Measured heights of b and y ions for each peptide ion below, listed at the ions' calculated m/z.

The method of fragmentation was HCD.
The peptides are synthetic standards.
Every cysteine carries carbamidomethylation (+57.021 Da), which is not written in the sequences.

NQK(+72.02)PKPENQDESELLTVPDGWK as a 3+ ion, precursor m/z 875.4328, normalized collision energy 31
	602.293: I = 999 = y5
	147.113: I = 428 = y1
	802.409: I = 398 = y7
	915.493: I = 315 = y8
	243.109: I = 304 = b2
	390.214: I = 282 = y3
	505.241: I = 170 = y4
	668.373: I = 161 = b5
	894.468: I = 160 = b7
	690.823: I = 151 = b11^2+
	1028.578: I = 124 = y9
	626.302: I = 108 = b10^2+
	701.362: I = 107 = y6
	504.759: I = 85 = b8^2+
	1118.042: I = 77 = b19^2+
	855.402: I = 75 = b14^2+
	333.192: I = 67 = y2
	1373.695: I = 58 = y12
	734.339: I = 53 = b12^2+
	1157.620: I = 50 = y10
	911.945: I = 42 = b15^2+
	568.788: I = 36 = b9^2+
	1467.671: I = 30 = b12
	1380.639: I = 27 = b11
	798.860: I = 20 = b13^2+
	1008.511: I = 14 = b8
	540.278: I = 11 = b4
	1251.596: I = 10 = b10
	1488.722: I = 8 = y13

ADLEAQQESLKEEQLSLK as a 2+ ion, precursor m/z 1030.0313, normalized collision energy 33
	300.155: I = 999 = b3
	347.229: I = 603 = y3
	717.414: I = 251 = y6
	588.372: I = 203 = y5
	460.313: I = 200 = y4
	147.113: I = 109 = y1
	187.071: I = 70 = b2
	260.197: I = 25 = y2

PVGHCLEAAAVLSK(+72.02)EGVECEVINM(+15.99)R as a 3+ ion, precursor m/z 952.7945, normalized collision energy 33
	175.119: I = 999 = y1
	436.197: I = 560 = y3
	549.281: I = 519 = y4
	197.128: I = 490 = b2
	960.480: I = 389 = b18^2+
	777.392: I = 290 = y6
	895.959: I = 180 = b17^2+